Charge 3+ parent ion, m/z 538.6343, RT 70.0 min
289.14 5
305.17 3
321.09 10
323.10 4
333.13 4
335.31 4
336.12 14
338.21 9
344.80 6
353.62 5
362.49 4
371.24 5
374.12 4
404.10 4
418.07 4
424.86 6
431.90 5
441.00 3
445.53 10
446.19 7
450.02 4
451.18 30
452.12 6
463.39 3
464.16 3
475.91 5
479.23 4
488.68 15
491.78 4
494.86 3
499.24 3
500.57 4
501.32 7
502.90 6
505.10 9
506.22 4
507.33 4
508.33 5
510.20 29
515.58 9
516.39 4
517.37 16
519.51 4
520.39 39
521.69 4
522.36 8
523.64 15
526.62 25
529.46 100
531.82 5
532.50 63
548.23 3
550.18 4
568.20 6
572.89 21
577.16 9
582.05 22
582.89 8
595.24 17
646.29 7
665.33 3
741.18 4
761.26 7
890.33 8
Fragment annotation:
ion	m/z
y1	451.18
y3	595.24
b1	404.10
b2	517.37
b3	646.29
b4	761.26
b5	890.33
b5++	445.53
b6++	510.20
b8++	582.05
y3-H2O	577.16
b2-H2O	499.24
b7-H2O++	529.46
p-H2O+++	532.50
y1 13C	452.12
Candidates, best first:
  (tmtpro)-VLEDEEGSK(tmtpro) (prob. 0.99)
Share of listed intensity explained: 49%
Backbone bonds with an ion: 7 of 8
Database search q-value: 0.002
Protein: Exosome complex component RRP42 (EXOSC7, Q15024)
Position in protein: 170-178
Protein's organism: Homo sapiens
Precursor neutral mass: 1612.881 Da
Residues the ladder does not order: G7-S8

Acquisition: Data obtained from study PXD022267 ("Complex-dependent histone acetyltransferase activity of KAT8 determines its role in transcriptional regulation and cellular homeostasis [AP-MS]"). Species of origin: Homo sapiens. Experimental condition: strain: THP-1; material: cells, anti-FLAG immunoprecipitate; treatment: anti-FLAG pull-down; mixed bait: parental, FLAG-KANSL2, FLAG-KANSL3, FLAG-KAT8. Enzyme: trypsin. MS instrument: Orbitrap Fusion Lumos | fragmentation: CID. Fragments were measured at unit resolution, so match them within 0.5 m/z.